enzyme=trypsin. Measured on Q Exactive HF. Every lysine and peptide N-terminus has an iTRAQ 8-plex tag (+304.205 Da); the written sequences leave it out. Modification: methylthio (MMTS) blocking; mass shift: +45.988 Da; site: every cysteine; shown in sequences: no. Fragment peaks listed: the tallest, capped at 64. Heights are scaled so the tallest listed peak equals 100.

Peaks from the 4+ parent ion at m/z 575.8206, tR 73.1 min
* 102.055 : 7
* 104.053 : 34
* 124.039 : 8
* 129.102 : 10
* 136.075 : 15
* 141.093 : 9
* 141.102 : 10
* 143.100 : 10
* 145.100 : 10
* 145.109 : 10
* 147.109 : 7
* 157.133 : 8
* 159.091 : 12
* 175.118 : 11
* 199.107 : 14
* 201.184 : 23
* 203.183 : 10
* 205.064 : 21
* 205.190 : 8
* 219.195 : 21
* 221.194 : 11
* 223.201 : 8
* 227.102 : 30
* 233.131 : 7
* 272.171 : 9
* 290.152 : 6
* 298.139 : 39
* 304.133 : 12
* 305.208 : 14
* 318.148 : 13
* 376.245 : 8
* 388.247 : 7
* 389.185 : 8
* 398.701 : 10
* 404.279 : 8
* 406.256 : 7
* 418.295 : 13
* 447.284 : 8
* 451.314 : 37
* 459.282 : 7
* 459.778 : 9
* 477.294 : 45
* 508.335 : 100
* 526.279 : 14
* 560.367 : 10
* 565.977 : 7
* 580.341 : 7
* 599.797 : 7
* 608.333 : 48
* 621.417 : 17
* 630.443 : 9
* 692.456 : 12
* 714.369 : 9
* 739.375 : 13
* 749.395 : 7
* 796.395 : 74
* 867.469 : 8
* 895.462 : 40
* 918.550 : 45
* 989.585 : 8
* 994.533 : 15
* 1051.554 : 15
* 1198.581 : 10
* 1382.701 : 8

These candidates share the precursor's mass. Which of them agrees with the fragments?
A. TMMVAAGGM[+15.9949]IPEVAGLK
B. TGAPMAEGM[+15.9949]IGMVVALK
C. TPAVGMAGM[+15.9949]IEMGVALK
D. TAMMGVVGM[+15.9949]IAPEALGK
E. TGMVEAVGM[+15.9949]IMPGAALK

Choice D (TAMMGVVGM[+15.9949]IAPEALGK). b and y ions matched to peaks: 4 for A, 2 for B, 2 for C, 17 for D and 2 for E.

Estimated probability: 0.99
Fragment ions: 102.055 (imm(E)), 104.053 (imm(M)), 199.107 (int. PE-CO), 205.064 (int. GM[+15.9949]), 227.102 (int. PE), 298.139 (int. APE), 304.133 (int. VGM[+15.9949]), 305.208 (cleaved tag), 318.148 (int. GM[+15.9949]I), 389.185 (int. GM[+15.9949]IA), 406.256 (b1), 451.314 (y1), 459.282 (b2-H2O), 459.778 (y6^2+), 477.294 (b2), 508.335 (y2), 580.341 (a3), 608.333 (b3), 621.417 (y3), 692.456 (y4), 739.375 (b4), 796.395 (b5), 867.469 (a6), 895.462 (b6), 918.550 (y6), 989.585 (y7), 994.533 (b7), 1051.554 (b8), 1198.581 (b9), 1382.701 (b11)